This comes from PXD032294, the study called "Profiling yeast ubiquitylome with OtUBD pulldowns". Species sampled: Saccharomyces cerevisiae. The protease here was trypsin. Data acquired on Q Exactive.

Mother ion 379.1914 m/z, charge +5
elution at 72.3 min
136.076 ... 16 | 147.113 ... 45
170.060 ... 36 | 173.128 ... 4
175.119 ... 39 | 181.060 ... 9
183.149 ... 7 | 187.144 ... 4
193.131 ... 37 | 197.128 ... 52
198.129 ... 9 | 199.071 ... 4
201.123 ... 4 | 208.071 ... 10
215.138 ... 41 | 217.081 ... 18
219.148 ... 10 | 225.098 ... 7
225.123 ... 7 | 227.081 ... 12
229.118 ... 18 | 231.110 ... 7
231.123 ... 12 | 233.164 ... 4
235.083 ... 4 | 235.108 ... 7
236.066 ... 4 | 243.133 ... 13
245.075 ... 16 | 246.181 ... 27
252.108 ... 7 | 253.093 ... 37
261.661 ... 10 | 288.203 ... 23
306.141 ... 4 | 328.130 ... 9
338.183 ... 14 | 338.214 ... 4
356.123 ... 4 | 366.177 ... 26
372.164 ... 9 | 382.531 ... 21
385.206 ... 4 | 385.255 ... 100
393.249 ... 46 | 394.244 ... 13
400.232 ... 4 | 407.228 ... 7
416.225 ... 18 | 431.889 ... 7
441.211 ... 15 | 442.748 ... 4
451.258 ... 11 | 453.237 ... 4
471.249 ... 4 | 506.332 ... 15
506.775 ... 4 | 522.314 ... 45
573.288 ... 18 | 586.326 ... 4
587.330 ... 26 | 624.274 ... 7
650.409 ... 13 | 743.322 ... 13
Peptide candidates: {"EILDEFDENHKHPIR": "99%"}
Modifications: none
Theoretical neutral mass: 1890.9224 Da
Mass error: -1.0 ppm
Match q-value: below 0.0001
Protein: Tryptophan synthase (TRP5, P00931)
Species: Saccharomyces cerevisiae
Stretches of unproven order: E1-I2, L3-D4, E5-F6, D7-E8, N9-H10
Annotation:
136.076 ... 16 (?) | 147.113 ... 45 (?)
170.060 ... 36 (?) | 173.128 ... 4 (?)
175.119 ... 39 (y1) | 181.060 ... 9 (?)
183.149 ... 7 (?) | 187.144 ... 4 (?)
193.131 ... 37 (y3 2+) | 197.128 ... 52 (?)
198.129 ... 9 (?) | 199.071 ... 4 (?)
201.123 ... 4 (?) | 208.071 ... 10 (?)
215.138 ... 41 (a2) | 217.081 ... 18 (?)
219.148 ... 10 (?) | 225.098 ... 7 (?)
225.123 ... 7 (b2-H2O) | 227.081 ... 12 (?)
229.118 ... 18 (?) | 231.110 ... 7 (?)
231.123 ... 12 (?) | 233.164 ... 4 (?)
235.083 ... 4 (?) | 235.108 ... 7 (?)
236.066 ... 4 (?) | 243.133 ... 13 (b2)
245.075 ... 16 (?) | 246.181 ... 27 (?)
252.108 ... 7 (?) | 253.093 ... 37 (?)
261.661 ... 10 (y4 2+) | 288.203 ... 23 (y2)
306.141 ... 4 (?) | 328.130 ... 9 (?)
338.183 ... 14 (?) | 338.214 ... 4 (?)
356.123 ... 4 (?) | 366.177 ... 26 (?)
372.164 ... 9 (?) | 382.531 ... 21 (y9 3+)
385.206 ... 4 (?) | 385.255 ... 100 (y3)
393.249 ... 46 (?) | 394.244 ... 13 (?)
400.232 ... 4 (?) | 407.228 ... 7 (?)
416.225 ... 18 (?) | 431.889 ... 7 (?)
441.211 ... 15 (?) | 442.748 ... 4 (y7-NH3 2+)
451.258 ... 11 (y7 2+) | 453.237 ... 4 (b4-H2O)
471.249 ... 4 (b4) | 506.332 ... 15 (?)
506.775 ... 4 (y8-H2O 2+) | 522.314 ... 45 (y4)
573.288 ... 18 (y9 2+) | 586.326 ... 4 (?)
587.330 ... 26 (?) | 624.274 ... 7 (?)
650.409 ... 13 (y5) | 743.322 ... 13 (?)